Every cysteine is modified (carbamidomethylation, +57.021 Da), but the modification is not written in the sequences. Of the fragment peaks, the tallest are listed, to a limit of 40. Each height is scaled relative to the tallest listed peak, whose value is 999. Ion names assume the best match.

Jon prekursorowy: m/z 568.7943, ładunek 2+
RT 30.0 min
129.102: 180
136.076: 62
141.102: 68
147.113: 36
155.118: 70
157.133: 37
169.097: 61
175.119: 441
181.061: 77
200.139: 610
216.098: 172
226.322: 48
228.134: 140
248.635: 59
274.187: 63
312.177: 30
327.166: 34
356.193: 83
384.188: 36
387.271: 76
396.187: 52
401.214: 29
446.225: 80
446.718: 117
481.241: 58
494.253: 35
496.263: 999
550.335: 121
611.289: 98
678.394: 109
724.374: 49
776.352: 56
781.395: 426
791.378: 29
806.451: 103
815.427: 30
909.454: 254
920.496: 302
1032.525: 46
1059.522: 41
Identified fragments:
175.119  y1
312.177  y2
496.263  y4
611.289  y5
724.374  y6
781.395  y7
909.454  y8
228.134  b2
356.193  b3
446.225  y8-18^2
446.718  y8-17^2
396.187  b4-17
200.139  a2
Putative peptide: NLQGLDPSHR
P(correct): 99%
Lower-ranked matches: -
Modified residues: none
Formula: C47H77N17O16
Monoisotopic mass: 1135.5734 Da
Error: +0.6 ppm
Explained intensity: 62%
Taxon: Rattus norvegicus
Order not fixed by the main ion series: N1-L2, P7-S8

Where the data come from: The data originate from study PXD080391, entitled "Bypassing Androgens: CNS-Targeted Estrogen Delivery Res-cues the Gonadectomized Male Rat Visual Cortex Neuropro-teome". Sample: Rattus norvegicus. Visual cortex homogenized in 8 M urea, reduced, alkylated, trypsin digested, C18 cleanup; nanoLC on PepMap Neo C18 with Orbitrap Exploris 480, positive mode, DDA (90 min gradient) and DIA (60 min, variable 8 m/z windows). The sample: strain: Brown Norway; material: visual cortex; treatment: orchiectomy. For digestion, trypsin was used. The peptides were measured on Orbitrap Exploris 480.